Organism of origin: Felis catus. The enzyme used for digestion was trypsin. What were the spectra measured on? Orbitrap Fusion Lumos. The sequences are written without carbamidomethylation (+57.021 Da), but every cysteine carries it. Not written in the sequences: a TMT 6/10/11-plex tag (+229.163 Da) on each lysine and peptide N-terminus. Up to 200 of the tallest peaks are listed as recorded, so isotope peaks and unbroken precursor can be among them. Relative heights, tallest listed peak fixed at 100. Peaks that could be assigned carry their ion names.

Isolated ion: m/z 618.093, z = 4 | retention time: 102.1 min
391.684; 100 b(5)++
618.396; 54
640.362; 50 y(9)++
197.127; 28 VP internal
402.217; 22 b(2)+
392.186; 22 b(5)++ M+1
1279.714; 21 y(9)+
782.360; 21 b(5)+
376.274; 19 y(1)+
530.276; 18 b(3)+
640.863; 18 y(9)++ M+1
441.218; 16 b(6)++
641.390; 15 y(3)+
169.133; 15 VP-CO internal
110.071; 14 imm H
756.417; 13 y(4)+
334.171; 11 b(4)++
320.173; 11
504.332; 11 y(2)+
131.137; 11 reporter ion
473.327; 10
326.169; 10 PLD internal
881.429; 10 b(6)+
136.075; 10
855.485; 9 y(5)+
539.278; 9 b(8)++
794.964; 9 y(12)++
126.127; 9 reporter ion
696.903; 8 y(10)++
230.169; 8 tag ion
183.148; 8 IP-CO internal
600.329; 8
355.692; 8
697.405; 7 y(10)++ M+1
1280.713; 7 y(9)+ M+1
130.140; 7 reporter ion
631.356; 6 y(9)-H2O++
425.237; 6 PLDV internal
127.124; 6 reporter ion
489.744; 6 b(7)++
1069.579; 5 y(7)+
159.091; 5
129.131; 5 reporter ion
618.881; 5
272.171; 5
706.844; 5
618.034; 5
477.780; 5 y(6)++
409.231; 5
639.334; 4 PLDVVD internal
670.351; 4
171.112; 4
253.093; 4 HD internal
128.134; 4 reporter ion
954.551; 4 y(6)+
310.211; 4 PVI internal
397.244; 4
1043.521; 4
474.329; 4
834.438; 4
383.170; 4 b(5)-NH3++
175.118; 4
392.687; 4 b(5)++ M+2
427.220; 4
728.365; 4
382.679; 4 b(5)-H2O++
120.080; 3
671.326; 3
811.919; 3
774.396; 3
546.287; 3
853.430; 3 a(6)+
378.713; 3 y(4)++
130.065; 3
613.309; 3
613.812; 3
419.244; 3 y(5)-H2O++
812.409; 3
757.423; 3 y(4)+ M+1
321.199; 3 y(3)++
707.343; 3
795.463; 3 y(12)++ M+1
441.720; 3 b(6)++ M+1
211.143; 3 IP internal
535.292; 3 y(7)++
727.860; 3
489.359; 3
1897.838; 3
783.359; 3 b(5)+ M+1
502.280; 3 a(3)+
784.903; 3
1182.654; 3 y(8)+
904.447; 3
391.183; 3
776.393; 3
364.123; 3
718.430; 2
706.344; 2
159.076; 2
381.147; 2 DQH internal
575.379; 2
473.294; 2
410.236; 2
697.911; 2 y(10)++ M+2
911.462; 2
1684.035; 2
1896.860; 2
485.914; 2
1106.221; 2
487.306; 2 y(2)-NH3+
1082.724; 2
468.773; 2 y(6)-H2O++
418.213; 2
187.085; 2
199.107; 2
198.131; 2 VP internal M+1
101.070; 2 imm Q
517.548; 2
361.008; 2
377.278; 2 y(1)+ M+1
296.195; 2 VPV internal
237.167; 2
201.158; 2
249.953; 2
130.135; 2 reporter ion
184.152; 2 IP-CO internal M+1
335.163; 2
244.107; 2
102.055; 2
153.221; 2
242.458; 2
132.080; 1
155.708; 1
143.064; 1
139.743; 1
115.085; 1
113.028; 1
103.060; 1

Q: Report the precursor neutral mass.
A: It comes to 2468.343 Da, via (m/z − 1.00728) × 4.

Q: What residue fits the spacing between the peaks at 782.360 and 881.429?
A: The distance between the peaks is 99.069, which fits the residue mass of valine (V), 99.068.

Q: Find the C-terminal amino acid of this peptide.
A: Lysine, i.e. K.

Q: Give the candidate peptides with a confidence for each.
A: GDQHDVPVIPLDVVDHQK
Chance of being right: 0.99